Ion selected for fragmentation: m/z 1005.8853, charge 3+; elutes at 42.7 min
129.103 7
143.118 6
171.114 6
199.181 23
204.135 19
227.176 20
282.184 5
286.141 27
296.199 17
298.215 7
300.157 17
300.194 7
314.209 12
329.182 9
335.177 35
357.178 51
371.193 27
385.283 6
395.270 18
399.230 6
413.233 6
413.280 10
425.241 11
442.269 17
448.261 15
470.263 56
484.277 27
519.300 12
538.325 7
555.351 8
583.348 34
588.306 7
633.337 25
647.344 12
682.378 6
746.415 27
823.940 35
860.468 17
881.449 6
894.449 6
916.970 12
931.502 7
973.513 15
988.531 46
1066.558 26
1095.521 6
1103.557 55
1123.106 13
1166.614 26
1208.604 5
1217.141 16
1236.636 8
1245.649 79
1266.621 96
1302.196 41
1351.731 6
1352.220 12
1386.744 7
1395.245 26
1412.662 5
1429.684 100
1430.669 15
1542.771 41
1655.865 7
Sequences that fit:
- ILSVLGTSLWLADAPDRLSIPEEHVQR, probability 0.99
Monoisotopic mass: 3014.6189 Da; Mass error: +5.0 ppm; Bonds covered: 14 of 26; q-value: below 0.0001; Protein match: Anaerobic glycerol-3-phosphate dehydrogenase, subunit A, truncation (DVU_2673, Q728D0); Location: 255-281; Residues whose order the peaks leave open: A14-D16, R17-I20, P21-R27
Labelled peaks:
m/z 199.181: a2+
m/z 227.176: b2+
m/z 282.184: internal-LSV-H2O
m/z 296.199: b3-H2O+
m/z 300.157: internal-LAD
m/z 300.194: internal-LSV
m/z 314.209: b3+
m/z 371.193: internal-LADA
m/z 385.283: a4+
m/z 395.270: b4-H2O+
m/z 413.280: b4+
m/z 682.378: y11++
m/z 823.940: y14++
m/z 881.449: y15++
m/z 894.449: y7+
m/z 916.970: y16++
m/z 973.513: y17++
m/z 1066.558: y18++
m/z 1123.106: y19++
m/z 1166.614: y20++
m/z 1217.141: y21++
m/z 1236.636: y22-H2O++
m/z 1245.649: y22++
m/z 1302.196: y23++
m/z 1351.731: y24++
m/z 1386.744: y25-NH3++
m/z 1395.245: y25++
Further peaks fit a co-eluting peptide: AVDALLYYDGANLNAIMGK (2+, m/z 1006.51): b2+ 171.114, y2+ 204.135, b3+ 286.141, y3+ 335.177, b4+ 357.178, y4+ 448.261, b5+ 470.263, y5+ 519.300, b6+ 583.348, b7+ 746.415, y8+ 860.468, y10+ 988.531, y11+ 1103.557, y12+ 1266.621, y13+ 1429.684, y14+ 1542.771, y15+ 1655.865

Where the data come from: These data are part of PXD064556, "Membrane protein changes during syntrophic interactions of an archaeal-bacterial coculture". Species listed for the study: Nitratidesulfovibrio vulgaris str. Hildenborough and Methanococcus maripaludis S2. Conditions of this sample: material: whole cells; medium: CCMA medium, anaerobic, 37 °C; time: stationary phase. Proteins were digested with trypsin. MS/MS on Orbitrap Exploris 480, fragmentation by HCD.